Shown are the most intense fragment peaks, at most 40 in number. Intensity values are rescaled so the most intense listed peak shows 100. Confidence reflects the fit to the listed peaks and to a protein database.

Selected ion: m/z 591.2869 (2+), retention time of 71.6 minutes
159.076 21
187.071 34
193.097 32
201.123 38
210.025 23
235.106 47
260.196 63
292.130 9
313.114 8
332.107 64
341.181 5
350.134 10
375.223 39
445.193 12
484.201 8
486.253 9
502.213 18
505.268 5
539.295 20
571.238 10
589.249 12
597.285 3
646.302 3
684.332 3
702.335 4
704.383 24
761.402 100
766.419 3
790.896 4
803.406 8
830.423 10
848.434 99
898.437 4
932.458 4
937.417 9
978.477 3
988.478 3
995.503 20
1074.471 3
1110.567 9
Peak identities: 260.196 = y2 +LK | 375.223 = y3 +D | 704.383 = y6 +ISE | 761.402 = y7 +G | 848.434 = y8 +S | 995.503 = y9 +F | 187.071 = b2 +AD | 486.253 = y4-H2O | 830.423 = y8-H2O | 978.477 = y9-NH3 | 159.076 = a2 | 201.123 = int. IS | 235.106 = int. FS | 292.130 = int. FSG | 332.107 = int. SED | 350.134 = int. DFS | 445.193 = int. ISED
ID: ADFSGISEDLK - 0.99
Elemental formula: C51H80N12O20 | Calculated mass: 1180.5612 Da | Precursor error: -1.6 ppm | Backbone bonds with an ion: 6 of 10 | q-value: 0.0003 | Source protein: Thyroxine-binding globulin (LOC106580072, A0A1S3NL72) | Measured neutral mass: 1180.559 Da

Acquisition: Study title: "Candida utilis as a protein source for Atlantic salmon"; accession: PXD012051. The sample is from Salmo salar. Experimental condition: material: blood plasma. The enzyme used for digestion was trypsin. Instrument of acquisition: Q Exactive.